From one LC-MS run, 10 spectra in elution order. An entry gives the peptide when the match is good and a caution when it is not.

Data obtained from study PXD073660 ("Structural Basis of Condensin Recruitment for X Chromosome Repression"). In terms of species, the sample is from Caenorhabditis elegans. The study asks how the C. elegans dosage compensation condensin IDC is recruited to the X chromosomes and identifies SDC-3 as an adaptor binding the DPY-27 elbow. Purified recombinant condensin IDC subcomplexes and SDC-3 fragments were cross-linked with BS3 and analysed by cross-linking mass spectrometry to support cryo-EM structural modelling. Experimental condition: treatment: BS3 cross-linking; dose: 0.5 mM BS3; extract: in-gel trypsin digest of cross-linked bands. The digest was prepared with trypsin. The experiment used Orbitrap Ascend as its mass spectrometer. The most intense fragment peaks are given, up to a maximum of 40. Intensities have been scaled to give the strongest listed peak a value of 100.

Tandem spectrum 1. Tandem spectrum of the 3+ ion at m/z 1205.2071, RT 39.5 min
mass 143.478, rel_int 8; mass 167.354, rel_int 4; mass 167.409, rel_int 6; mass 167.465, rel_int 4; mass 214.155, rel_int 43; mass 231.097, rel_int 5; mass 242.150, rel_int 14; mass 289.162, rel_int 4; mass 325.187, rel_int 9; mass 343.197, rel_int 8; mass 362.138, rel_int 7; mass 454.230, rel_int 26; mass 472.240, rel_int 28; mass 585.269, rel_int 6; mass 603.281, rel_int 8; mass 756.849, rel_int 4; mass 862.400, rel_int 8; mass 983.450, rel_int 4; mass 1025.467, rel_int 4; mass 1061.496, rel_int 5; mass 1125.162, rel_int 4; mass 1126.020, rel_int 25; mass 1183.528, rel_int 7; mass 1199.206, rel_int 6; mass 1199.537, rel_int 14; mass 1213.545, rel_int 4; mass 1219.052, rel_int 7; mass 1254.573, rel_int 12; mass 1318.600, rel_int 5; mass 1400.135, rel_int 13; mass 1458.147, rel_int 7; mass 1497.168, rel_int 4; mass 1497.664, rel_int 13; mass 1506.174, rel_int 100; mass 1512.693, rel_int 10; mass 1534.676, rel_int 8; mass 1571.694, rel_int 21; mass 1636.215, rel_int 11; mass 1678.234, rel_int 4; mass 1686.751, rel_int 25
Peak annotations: y2 289.162; y8 862.400; y9 1025.467; y11 1213.545; y14 1512.693; y14²⁺ 756.849; y18²⁺ 983.450; y19²⁺ 1061.496; y20²⁺ 1126.020; y21²⁺ 1183.528; y22²⁺ 1219.052; y23²⁺ 1254.573; y24²⁺ 1318.600; y25²⁺ 1400.135; y27²⁺ 1506.174; y28²⁺ 1571.694; y29²⁺ 1636.215; y30²⁺ 1686.751; b2 242.150; b3 343.197; b4 472.240; b5 603.281; y27-H2O²⁺ 1497.168; y27-NH3²⁺ 1497.664; y30-NH3²⁺ 1678.234; b3-H2O 325.187; b4-H2O 454.230; b5-H2O 585.269; a2 214.155; precursor-H2O³⁺ 1199.206; precursor-NH3³⁺ 1199.537; int(TE) 231.097; int(TEM) 362.138
Top candidate: (+57.02)-ALTEMPDYQAADERPNNQPTTSTYGTANTENR
Conf.: 70%
Could also be: other [30%]

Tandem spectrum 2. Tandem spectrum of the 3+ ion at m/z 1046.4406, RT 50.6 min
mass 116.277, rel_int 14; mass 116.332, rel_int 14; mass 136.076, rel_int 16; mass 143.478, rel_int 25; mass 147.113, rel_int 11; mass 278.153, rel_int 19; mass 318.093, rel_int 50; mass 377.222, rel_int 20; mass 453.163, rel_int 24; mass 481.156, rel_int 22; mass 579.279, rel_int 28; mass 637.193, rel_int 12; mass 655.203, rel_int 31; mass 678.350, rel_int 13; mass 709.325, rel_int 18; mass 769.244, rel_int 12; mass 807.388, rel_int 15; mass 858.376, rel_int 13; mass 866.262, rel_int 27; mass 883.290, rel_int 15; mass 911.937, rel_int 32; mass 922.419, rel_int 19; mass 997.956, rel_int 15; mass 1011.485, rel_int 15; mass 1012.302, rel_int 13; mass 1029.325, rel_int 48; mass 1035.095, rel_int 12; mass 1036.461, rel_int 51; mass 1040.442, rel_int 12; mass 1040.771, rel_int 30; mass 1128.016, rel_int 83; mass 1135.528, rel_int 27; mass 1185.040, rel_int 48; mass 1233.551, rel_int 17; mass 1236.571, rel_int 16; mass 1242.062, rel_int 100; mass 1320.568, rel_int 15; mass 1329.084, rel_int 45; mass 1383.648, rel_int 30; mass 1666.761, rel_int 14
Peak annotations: no ion series assigned
Top candidate: not identified

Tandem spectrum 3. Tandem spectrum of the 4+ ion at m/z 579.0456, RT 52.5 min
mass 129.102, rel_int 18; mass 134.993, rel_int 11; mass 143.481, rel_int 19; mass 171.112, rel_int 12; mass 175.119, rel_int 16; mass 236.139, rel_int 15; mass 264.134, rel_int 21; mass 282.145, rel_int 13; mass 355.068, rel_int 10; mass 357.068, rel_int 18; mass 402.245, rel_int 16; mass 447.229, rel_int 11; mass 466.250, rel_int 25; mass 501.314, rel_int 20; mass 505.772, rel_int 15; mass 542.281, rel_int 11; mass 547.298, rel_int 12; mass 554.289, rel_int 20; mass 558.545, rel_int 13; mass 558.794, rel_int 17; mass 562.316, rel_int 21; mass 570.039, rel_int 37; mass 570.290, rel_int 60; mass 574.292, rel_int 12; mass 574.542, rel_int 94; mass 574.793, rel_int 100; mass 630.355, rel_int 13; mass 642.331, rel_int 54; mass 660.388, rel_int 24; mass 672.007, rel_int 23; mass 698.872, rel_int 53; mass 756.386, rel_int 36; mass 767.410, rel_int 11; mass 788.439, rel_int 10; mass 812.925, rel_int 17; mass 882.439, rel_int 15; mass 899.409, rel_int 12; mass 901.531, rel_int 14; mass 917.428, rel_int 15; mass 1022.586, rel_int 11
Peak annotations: y1 175.119; y3 402.245; y4 501.314; y5 630.355; y6 767.410; y7 882.439; y8²⁺ 505.772; y9²⁺ 562.316; y10²⁺ 642.331; y11²⁺ 698.872; y11³⁺ 466.250; y12²⁺ 756.386; y13²⁺ 812.925; y16³⁺ 672.007; b4 542.281; b7 917.428; b2-H2O 282.145; b7-H2O 899.409; precursor-H2O⁴⁺ 574.542; precursor-NH3⁴⁺ 574.793
Top candidate: (+42.01)-EKIEM(+15.99)LDLC(+57.02)LKDHEVNIR
Conf.: 85%
Could also be: EK(+42.01)IEM(+15.99)LDLC(+57.02)LKDHEVNIR [5%]
Same sequence; the site is what is uncertain.

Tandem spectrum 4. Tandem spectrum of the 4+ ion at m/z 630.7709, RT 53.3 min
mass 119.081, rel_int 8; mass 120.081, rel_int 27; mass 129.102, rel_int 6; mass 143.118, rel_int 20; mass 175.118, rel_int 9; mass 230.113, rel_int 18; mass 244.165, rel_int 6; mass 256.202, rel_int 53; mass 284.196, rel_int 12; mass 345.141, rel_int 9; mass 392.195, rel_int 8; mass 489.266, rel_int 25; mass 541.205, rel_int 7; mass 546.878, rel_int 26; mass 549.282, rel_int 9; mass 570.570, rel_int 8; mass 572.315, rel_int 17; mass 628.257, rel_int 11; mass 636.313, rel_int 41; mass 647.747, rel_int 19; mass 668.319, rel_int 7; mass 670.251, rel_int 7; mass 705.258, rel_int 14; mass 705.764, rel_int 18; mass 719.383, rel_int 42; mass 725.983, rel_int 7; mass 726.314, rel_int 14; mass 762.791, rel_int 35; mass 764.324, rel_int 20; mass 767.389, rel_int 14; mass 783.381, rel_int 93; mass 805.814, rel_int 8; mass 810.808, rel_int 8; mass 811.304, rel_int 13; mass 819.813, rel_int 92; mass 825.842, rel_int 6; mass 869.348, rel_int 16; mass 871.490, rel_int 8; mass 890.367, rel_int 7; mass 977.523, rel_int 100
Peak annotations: y1 175.118; y4 549.282; y5 636.313; y6 783.381; y6²⁺ 392.195; y15²⁺ 825.842; y16²⁺ 890.367; b2 230.113; b3 345.141; b6 628.257; y5-CH4SO 572.315; y6-CH4SO 719.383; imm. F 120.081
Top candidate: TQDPDAIEGTASDANNVFSNLM(+15.99)R + a calcium ion in place of two protons (+37.947 Da) (site open)
Conf.: 40%
Could also be: other [60%]

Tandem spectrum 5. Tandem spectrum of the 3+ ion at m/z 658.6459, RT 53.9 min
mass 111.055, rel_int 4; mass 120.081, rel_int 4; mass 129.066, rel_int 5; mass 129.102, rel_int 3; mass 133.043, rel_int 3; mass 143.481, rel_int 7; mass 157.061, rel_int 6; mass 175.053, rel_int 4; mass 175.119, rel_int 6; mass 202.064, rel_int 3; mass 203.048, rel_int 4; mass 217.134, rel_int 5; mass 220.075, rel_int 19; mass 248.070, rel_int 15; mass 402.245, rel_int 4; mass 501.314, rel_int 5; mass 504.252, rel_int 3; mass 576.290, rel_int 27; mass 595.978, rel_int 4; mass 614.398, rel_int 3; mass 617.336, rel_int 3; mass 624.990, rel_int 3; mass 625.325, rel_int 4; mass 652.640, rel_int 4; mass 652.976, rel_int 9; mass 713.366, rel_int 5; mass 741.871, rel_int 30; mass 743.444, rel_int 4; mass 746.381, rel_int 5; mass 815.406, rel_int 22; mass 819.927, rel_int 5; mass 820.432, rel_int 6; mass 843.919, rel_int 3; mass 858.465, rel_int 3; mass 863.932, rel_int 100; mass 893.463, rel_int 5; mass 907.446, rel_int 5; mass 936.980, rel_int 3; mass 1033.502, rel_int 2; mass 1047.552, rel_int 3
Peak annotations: y1 175.119; y3 402.245; y4 501.314; y5 614.398; y6 743.444; y7 858.465; y11²⁺ 713.366; y12²⁺ 741.871; y13²⁺ 815.406; y14²⁺ 863.932; y14³⁺ 576.290; y15²⁺ 907.446; b2 248.070; a1 133.043; a2 220.075; precursor-H2O³⁺ 652.640; imm. F 120.081; precursor-H2O³⁺ 13C 652.976
Top candidate: C(+57.02)SPFGMEH(+57.02)LDEIVVQR
Conf.: 45%
Could also be: C(+57.02)SPFGME(+57.02)HLDEIVVQR [15%]; C(+57.02)SPFGM(+57.02)EHLDEIVVQR [10%]; other [30%]
Same sequence; the site is what is uncertain.

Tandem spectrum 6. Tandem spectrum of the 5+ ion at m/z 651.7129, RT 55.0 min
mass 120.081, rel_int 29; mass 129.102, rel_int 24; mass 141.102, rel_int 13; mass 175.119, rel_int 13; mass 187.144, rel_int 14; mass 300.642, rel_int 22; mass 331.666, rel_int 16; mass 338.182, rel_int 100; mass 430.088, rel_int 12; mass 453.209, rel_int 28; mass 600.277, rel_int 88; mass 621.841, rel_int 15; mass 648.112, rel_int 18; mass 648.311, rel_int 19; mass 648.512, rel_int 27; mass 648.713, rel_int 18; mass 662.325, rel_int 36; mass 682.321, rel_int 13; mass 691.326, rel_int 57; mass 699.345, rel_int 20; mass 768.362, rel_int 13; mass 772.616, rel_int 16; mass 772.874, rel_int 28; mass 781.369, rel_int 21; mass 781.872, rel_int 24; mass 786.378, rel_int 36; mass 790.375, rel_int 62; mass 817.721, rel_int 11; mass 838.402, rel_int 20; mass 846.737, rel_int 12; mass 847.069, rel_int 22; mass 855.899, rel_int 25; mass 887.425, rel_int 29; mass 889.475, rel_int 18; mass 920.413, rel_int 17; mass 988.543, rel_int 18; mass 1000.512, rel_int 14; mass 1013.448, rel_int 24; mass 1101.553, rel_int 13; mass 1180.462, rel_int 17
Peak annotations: y1 175.119; y2 338.182; y3 453.209; y4 600.277; y4²⁺ 300.642; y5 699.345; y6 786.378; y7 887.425; y8 1000.512; y9 1101.553; y14²⁺ 838.402; b13²⁺ 691.326; b15²⁺ 790.375; b16²⁺ 855.899; b17²⁺ 920.413; b19²⁺ 1013.448; y5-NH3 682.321; y6-H2O 768.362; b15-H2O²⁺ 781.369; a2 141.102; precursor-H2O⁵⁺ 648.112; precursor-NH3⁵⁺ 648.311; imm. F 120.081; precursor-NH3⁵⁺ 13C 648.512; precursor-NH3⁵⁺ 13C2 648.713; b15-H2O²⁺ 13C 781.872
Top candidate: (+26.02)-AADDRNETGRPATPTMEADKTLTSVFDYR
Conf.: 50%
Could also be: other [50%]

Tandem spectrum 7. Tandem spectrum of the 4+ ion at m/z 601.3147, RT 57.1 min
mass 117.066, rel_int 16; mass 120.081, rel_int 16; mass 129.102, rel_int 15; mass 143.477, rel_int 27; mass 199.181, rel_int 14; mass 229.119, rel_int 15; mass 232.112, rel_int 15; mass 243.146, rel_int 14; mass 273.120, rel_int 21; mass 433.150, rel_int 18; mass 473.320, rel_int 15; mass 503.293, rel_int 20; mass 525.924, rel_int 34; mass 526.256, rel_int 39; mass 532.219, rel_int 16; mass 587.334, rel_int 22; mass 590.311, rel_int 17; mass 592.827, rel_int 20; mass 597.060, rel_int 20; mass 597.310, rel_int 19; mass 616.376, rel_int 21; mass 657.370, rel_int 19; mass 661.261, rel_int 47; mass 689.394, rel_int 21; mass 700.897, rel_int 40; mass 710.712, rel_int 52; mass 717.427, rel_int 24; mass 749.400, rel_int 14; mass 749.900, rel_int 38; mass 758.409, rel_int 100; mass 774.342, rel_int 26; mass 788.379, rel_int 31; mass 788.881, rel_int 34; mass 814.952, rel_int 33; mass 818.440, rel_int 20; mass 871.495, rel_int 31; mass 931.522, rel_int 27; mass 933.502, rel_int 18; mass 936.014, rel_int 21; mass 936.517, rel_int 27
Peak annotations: y4 473.320; y6 689.394; y7 818.440; y8 931.522; y10²⁺ 587.334; y12²⁺ 700.897; y13²⁺ 758.409; y14²⁺ 814.952; y15²⁺ 871.495; y16²⁺ 936.014; y17³⁺ 657.370; y18³⁺ 710.712; b2 273.120; b3 433.150; b4 532.219; b5 661.261; b6 774.342; y1-H2O 129.102; y13-H2O²⁺ 749.400; y13-NH3²⁺ 749.900; a1 117.066; precursor-NH3⁴⁺ 597.060; int(VE) 229.119; int(NK) 243.146; precursor-NH3⁴⁺ 13C 597.310; y16²⁺ 13C 936.517
Top candidate: (+57.02)-SQC(+57.02)VELIDNINKIESEGLRK
Conf.: 70%
Could also be: other [30%]

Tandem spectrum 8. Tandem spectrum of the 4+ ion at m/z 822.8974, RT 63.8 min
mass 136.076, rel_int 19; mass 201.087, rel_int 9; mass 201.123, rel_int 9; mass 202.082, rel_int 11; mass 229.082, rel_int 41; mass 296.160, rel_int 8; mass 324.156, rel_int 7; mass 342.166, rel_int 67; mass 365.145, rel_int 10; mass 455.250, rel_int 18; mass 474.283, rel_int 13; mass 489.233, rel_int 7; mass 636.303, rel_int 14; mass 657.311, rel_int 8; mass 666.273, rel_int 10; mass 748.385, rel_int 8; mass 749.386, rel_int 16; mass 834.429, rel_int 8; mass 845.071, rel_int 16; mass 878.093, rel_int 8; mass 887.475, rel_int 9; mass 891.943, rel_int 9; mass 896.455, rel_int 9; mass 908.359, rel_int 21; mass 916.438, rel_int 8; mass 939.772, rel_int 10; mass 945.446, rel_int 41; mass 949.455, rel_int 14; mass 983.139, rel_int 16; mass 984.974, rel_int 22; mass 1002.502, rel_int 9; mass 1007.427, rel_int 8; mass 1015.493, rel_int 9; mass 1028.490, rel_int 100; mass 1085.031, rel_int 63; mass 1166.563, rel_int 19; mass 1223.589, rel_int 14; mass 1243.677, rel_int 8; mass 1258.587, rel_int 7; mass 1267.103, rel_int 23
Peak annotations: y3 474.283; y7 887.475; y8 1002.502; y10 1243.677; y12²⁺ 748.385; y14²⁺ 834.429; y15²⁺ 891.943; y16²⁺ 949.455; y17²⁺ 984.974; y18²⁺ 1028.490; y19²⁺ 1085.031; y20²⁺ 1166.563; y21²⁺ 1223.589; y22²⁺ 1267.103; y22³⁺ 845.071; y23³⁺ 878.093; y24³⁺ 916.438; y25³⁺ 945.446; y26³⁺ 983.139; b2 229.082; b3 342.166; b4 455.250; b6 657.311; y22-NH3²⁺ 1258.587; b3-H2O 324.156; a2 201.087; int(LS) 201.123; int(SN) 202.082; int(SNY) 365.145; imm. Y 136.076
Top candidate: (+42.01)-ADLLSDVSNYISADDTAHDLKDANIDWLR
Conf.: 85%
Could also be: other [15%]

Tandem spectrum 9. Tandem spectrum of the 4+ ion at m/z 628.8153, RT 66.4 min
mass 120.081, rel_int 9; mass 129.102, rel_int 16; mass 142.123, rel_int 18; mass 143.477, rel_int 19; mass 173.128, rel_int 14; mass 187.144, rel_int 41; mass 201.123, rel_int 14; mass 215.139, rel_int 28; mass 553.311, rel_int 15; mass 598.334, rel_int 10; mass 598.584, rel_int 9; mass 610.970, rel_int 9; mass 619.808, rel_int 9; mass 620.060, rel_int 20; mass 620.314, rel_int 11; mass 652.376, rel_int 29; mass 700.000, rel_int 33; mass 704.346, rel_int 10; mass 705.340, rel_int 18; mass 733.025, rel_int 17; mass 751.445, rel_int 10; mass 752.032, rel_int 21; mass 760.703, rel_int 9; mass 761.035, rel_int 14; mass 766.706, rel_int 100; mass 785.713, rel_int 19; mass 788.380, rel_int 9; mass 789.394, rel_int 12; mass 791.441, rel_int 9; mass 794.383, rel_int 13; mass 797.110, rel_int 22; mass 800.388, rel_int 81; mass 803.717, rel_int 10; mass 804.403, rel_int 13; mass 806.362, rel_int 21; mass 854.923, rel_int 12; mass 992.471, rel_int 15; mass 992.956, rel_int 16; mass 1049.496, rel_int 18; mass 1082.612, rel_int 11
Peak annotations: y7 705.340; y8 804.403; y10 992.471; y15²⁺ 806.362; y18²⁺ 992.956; y19²⁺ 1049.496; y19³⁺ 700.000; y20³⁺ 733.025; y21³⁺ 766.706; y22³⁺ 800.388; b2 215.139; b12²⁺ 704.346; b14²⁺ 789.394; b15²⁺ 854.923; y1-H2O 129.102; a2 187.144; int(TV-CO) 173.128; int(TV) 201.123
Top candidate: ITTVLNMKPEEILGMVEEAAGTK with a calcium ion in place of two protons (+37.947 Da); the site is not settled
Conf.: 90%

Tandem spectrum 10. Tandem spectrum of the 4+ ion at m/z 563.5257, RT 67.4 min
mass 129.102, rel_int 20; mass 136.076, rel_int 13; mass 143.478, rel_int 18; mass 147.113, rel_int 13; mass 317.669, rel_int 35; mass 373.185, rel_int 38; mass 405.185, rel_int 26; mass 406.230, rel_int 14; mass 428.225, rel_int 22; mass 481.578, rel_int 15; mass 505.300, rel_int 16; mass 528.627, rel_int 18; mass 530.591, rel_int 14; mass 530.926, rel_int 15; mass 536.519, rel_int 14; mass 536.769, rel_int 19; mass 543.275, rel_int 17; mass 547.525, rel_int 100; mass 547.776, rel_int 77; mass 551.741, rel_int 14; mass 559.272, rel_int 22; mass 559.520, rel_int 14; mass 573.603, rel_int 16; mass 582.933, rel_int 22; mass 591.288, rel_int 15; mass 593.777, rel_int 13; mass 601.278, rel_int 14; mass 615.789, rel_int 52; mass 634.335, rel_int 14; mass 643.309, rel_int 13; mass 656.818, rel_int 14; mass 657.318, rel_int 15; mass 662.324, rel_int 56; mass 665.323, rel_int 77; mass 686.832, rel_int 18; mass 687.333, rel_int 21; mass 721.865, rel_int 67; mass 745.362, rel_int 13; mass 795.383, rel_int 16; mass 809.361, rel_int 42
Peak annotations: no ion series assigned
Top candidate: no reliable match